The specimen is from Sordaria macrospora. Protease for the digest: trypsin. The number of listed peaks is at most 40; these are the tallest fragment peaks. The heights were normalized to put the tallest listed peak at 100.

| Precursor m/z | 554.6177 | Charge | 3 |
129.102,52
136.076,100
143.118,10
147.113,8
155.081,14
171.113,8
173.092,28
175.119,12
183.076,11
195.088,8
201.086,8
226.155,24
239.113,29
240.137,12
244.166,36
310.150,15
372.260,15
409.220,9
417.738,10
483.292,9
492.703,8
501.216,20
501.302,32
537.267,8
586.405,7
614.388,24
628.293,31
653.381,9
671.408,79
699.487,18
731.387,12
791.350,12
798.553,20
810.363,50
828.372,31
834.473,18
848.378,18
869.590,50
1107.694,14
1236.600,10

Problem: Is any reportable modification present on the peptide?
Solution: No.

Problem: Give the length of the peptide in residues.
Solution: Peptide length = 15 residues.

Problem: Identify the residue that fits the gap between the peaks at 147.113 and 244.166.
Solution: Taking the difference yields 97.053, in agreement with proline (P), residue mass 97.053.

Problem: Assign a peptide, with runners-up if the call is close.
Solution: EAPKEASDYGLEKPK (almost certain, 99%)

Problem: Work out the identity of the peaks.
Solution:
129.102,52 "y1-H2O"
136.076,100 "Y immonium"
143.118,10 "int GL-CO"
147.113,8 "y1"
155.081,14 "none"
171.113,8 "int GL"
173.092,28 "a2"
175.119,12 "none"
183.076,11 "b2-H2O"
195.088,8 "none"
201.086,8 "b2"
226.155,24 "y2-H2O"
239.113,29 "none"
240.137,12 "none"
244.166,36 "y2"
310.150,15 "none"
372.260,15 "y3"
409.220,9 "none"
417.738,10 "y7(2+)"
483.292,9 "y4-H2O"
492.703,8 "none"
501.216,20 "none"
501.302,32 "y4"
537.267,8 "b5-H2O"
586.405,7 "none"
614.388,24 "y5"
628.293,31 "int PKEASD"
653.381,9 "none"
671.408,79 "y6"
699.487,18 "none"
731.387,12 "y13(2+)"
791.350,12 "none"
798.553,20 "none"
810.363,50 "b8-H2O"
828.372,31 "b8"
834.473,18 "y7"
848.378,18 "none"
869.590,50 "none"
1107.694,14 "none"
1236.600,10 "y11"
Another precursor seems to contribute: THAVLVAIKR (2+, m/z 554.35): y1 at 175.119; b2 at 239.113; b3 at 310.150; b4 at 409.220; y5 at 586.405; y6 at 699.487; y7 at 798.553; y8 at 869.590